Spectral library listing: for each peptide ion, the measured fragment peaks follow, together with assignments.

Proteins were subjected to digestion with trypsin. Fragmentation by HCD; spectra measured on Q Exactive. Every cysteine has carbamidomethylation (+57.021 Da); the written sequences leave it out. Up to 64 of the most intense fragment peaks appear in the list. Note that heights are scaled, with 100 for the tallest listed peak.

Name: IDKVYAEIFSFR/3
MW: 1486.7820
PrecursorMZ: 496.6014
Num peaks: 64
103.054 3
110.071 8
112.087 3 imm. R-NH3
120.081 100 imm. F
129.102 29
130.065 6
130.086 4
133.061 3
136.076 26 imm. Y
143.118 5
147.112 8
155.117 4
158.092 8 y1-NH3
173.128 13
175.119 31 y1
183.112 10
197.128 5
199.180 16
200.139 15
201.087 4 AE internal
201.123 25 a2
207.112 13 YA-CO internal
209.092 3
215.139 6 EI-CO internal
226.118 10
227.175 3
228.134 4
229.118 6 b2
233.164 5 IF-CO internal
235.107 12 YA internal
243.133 4 EI internal
244.128 8 DK internal
249.123 5
261.159 4 IF internal
263.138 4 VY internal
277.118 4
278.647 4 y4(2+)
305.160 9 y2-NH3
322.187 11 y2
325.186 4
343.197 6 DKV internal
357.213 7 b3
374.239 4
392.193 6 y3-NH3
396.218 3
409.219 51 y3
438.269 5 b4-H2O
456.280 5 b4
488.318 9
538.276 4 y4-H2O
539.258 5 y4-NH3
556.287 86 y4
591.315 4
617.364 4
618.322 4
669.371 24 y5
690.381 5 b6
706.339 5
764.431 18
798.412 7 y6
819.423 13 b7
869.450 6 y7
1032.513 9 y8
1131.581 4 y9
ID confidence: 99%